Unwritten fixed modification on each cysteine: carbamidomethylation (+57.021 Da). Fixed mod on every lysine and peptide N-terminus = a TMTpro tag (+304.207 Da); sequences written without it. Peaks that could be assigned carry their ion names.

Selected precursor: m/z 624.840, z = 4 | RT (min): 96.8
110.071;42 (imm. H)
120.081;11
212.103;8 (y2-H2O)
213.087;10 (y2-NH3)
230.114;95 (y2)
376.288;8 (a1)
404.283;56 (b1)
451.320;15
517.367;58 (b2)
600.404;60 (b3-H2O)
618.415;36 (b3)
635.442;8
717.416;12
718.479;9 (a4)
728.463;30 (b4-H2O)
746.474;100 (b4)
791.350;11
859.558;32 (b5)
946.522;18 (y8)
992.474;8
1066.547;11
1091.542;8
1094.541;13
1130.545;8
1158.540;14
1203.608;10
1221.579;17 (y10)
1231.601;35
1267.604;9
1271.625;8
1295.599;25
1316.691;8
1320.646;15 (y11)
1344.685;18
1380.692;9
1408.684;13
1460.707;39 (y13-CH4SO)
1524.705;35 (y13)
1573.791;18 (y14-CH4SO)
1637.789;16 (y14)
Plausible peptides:
1. VLTQLLGM(+15.99)VCDVRPQVHPN [99%]
Modifications: oxidation on M8 | Elemental formula: C102[13C]7H183N29[15N]2O31S2 | Monoisotopic mass: 2495.3313 Da | Neutral mass: 2495.331 Da | Cleavage: one end was not made by the enzyme

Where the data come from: Organism of origin: Rattus norvegicus. The peptides result from digestion with trypsin. MS used: Q Exactive HF.